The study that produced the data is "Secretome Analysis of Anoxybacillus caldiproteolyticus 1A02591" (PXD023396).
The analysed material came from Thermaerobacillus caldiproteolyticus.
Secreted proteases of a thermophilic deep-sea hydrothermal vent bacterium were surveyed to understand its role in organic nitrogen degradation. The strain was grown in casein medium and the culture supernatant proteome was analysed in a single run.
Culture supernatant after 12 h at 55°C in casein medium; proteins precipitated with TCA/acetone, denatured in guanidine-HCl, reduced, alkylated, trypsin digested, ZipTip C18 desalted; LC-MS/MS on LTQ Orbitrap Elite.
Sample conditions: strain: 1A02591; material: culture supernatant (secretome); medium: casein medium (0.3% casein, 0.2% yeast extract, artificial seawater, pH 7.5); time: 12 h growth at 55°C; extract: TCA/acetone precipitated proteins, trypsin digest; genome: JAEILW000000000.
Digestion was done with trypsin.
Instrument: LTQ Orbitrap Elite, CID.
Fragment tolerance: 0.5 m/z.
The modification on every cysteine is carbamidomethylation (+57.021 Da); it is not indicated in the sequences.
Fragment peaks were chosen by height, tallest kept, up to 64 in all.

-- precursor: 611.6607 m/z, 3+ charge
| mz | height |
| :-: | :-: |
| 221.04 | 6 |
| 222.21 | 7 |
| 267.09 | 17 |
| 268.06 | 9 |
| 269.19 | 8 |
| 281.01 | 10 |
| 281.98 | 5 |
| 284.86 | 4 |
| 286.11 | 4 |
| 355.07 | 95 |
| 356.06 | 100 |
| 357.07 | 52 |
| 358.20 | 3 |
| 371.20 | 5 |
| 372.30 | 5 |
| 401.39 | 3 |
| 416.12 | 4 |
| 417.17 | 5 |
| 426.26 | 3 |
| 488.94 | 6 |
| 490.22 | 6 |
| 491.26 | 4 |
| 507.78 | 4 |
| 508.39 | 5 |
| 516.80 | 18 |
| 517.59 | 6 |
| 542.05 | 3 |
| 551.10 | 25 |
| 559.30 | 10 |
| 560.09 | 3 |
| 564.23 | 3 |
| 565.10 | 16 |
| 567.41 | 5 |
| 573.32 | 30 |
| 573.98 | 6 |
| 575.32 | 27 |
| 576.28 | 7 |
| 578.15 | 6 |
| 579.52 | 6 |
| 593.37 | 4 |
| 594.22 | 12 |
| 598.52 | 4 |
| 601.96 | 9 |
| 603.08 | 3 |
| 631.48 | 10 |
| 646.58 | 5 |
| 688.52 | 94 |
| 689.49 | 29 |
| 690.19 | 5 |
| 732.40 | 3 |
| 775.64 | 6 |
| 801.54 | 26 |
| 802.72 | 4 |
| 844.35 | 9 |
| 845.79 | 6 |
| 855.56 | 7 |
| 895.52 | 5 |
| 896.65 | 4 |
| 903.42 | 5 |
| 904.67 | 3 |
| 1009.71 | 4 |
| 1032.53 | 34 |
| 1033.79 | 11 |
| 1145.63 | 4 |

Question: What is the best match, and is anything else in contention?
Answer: KLEEMTGNEIIDTIVK 99%

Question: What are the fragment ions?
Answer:
ion	m/z
y6	688.52
b9	1032.53
b10++	573.32
y6 isotope	689.49
y5	575.32
y7	801.54
b9++	516.80
b5	631.48
y11++	601.96
y5 isotope	576.28
b8	903.42
b3	371.20
y7 isotope	802.72
b10	1145.63
y7++	401.39
b6	732.40

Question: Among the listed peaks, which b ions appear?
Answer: b3, b5, b6, b8, b9 and b10.

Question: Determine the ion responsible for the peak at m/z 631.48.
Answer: What appears at m/z 631.48 is b5, namely the first 5 residues (KLEEM), charge 1+.

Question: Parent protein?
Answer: Dipicolinate synthase subunit B (HNR31_000709, A0A7W0BZB1), residues 60 to 75.